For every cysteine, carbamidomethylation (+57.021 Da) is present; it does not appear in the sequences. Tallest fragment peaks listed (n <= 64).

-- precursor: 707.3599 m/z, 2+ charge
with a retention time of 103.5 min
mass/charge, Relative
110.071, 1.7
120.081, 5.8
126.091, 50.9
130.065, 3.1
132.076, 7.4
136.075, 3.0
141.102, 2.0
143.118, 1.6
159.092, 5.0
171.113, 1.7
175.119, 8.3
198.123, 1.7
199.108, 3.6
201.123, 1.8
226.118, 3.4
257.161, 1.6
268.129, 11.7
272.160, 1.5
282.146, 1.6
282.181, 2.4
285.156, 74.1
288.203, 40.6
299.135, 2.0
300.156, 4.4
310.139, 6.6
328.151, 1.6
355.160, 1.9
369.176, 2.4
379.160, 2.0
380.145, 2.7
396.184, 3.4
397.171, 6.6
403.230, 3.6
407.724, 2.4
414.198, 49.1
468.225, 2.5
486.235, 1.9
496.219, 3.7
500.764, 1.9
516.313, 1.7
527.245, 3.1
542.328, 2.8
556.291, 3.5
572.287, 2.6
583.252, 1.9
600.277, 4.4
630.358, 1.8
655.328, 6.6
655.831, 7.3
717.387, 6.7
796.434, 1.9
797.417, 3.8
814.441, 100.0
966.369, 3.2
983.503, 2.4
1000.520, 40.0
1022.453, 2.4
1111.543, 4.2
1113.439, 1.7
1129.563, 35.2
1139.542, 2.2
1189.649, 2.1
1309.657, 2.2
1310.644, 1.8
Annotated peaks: W immonium = 159.092; y(1)+ = 175.119; a(2)+ = 257.161; b(2)-NH3+ = 268.129; b(2)+ = 285.156; y(2)+ = 288.203; int PSN = 299.135; b(3)-H2O+ = 396.184; b(3)-NH3+ = 397.171; y(3)+ = 403.230; y(7)++ = 407.724; b(3)+ = 414.198; y(8)++ = 500.764; y(4)+ = 516.313; int PSNLD = 527.245; b(4)-NH3+ = 583.252; b(4)+ = 600.277; y(5)+ = 630.358; y(6)+ = 717.387; y(7)-H2O+ = 796.434; y(7)-NH3+ = 797.417; y(7)+ = 814.441; y(8)-NH3+ = 983.503; y(8)+ = 1000.520; y(9)-H2O+ = 1111.543; y(9)+ = 1129.563
Putative IDs:
1. (+42.01)-NKEWPSNLDLR (strong)
Modified residues: acetylation on the N-terminus
Precursor mass error: +0.3 ppm
Protein: Carbamoyl-phosphate synthase [ammonia], mitochondrial (CPS1, P31327)
Protein positions: 830-840
Precursor neutral mass: 1412.705 Da

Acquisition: The specimen is from Homo sapiens. Conditions of this sample: method: Q Exactive, LC-MS/MS. Note that fragmentation was by HCD.